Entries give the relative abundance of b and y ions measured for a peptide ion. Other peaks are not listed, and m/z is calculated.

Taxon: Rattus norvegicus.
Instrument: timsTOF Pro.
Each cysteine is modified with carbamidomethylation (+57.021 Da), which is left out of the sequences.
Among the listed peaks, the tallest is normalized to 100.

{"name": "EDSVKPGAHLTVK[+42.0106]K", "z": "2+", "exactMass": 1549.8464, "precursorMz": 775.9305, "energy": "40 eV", "mz": [992.589,332.109,245.077,317.218,767.477,838.515,416.287,517.334,431.177,1120.684,559.272,630.419,1034.526,1404.748,656.325,895.536,784.384,1234.643,1135.574,921.442], "intensity": [100,60,41,39,30,30,29,27,27,25,22,21,18,18,17,16,16,15,14,11], "label": ["y9","b3","b2","y2","y6","y7","y3","y4","b4","y10","b5","y5","b10","b13","b6","y8","b8","b12","b11","b9"]}

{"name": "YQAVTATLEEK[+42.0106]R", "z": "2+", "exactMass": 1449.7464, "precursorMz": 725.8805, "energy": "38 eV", "mz": [716.394,292.129,888.479,817.441,363.166,345.224,563.282,462.235,474.267,989.526,603.310,1159.632,634.320,1088.595], "intensity": [100,92,75,72,71,70,66,50,49,44,39,35,28,23], "label": ["y5","b2","y7","y6","b3","y2","b5","b4","y3","y8","y4","y10","b6","y9"]}

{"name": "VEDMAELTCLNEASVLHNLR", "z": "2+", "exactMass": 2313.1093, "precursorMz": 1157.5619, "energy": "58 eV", "mz": [652.389,788.349,909.526,546.223,675.265,475.186,1049.428,1425.727,539.305,344.145,402.246,838.489,1526.774,1265.696,1152.612,1476.635], "intensity": [100,94,80,72,71,70,64,53,47,43,42,41,35,24,21,9], "label": ["y5","b7","y8","b5","b6","b4","b9","y12","y4","b3","y3","y7","y13","y11","y10","b13"]}

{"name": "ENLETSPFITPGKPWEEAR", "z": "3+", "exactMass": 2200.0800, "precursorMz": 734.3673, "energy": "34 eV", "mz": [642.341,585.799,764.401,807.917,1170.590,357.177,535.275,587.267,922.963,787.373,486.219,858.441,979.505,1069.542], "intensity": [100,89,79,78,78,74,69,68,66,61,58,51,39,11], "label": ["y11++","y10++","y13++","y14++","y10","b3","y9++","b5","y16++","y6","b4","y15++","y17++","y9"]}

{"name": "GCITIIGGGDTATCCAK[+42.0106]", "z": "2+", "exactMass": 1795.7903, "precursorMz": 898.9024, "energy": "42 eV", "mz": [580.222,432.191,1139.446,545.275,420.191,658.359,681.269,752.307,1252.530,1466.661,260.160,1082.424,715.381,853.354,1025.403,331.143,944.451,1217.583,829.424,1537.644,218.059,1045.498,772.402,1116.535,1365.614,1608.682,968.381,1377.614], "intensity": [100,87,79,75,73,62,61,55,38,37,31,31,27,24,20,19,19,19,17,17,17,15,14,14,12,12,11,7], "label": ["y4","b4","y11","b5","y3","b6","y5","y6","y12","y14","y2","y10","b7","y7","y9","b3","b10","b13","b9","b15","b2","b11","b8","b12","y13","b16","y8","b14"]}

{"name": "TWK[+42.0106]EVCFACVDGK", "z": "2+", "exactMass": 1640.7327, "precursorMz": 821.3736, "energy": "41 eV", "mz": [993.450,649.297,796.366,578.260,458.240,587.282,846.381,288.134,956.396,686.351,1184.507,319.161,418.230,1064.487,1354.613,1055.465], "intensity": [100,99,88,74,70,69,63,58,57,55,49,48,44,41,37,25], "label": ["b7","y6","y7","y5","b3","b4","b6","b2","y8","b5","y10","y3","y4","b8","y11","y9"]}

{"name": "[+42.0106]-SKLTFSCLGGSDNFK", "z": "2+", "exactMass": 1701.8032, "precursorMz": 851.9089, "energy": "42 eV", "mz": [258.145,1084.473,837.410,371.229,1332.589,667.305,472.277,294.181,1231.541,619.345,610.283,523.251,408.224,997.441,724.326,979.492,1445.673,706.377,1036.513], "intensity": [100,68,62,55,55,50,45,38,38,37,36,33,29,28,27,25,17,13,11], "label": ["b2","y10","y8","b3","y12","y6","b4","y2","y11","b5","y5","y4","y3","y9","y7","b8","y13","b6","b9"]}

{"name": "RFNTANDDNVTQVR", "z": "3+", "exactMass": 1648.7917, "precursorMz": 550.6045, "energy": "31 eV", "mz": [503.294,716.405,602.362,418.220,304.177,1048.444,410.191,819.374,831.432,467.704,524.726,574.260,934.401,704.347,1248.560,274.187,402.246,1147.513], "intensity": [100,48,45,24,24,24,21,21,20,18,17,15,15,14,13,13,11,6], "label": ["y4","y6","y5","b3","b2","b9","b7++","b7","y7","b8++","b9++","b10++","b8","b6","b11","y2","y3","b10"]}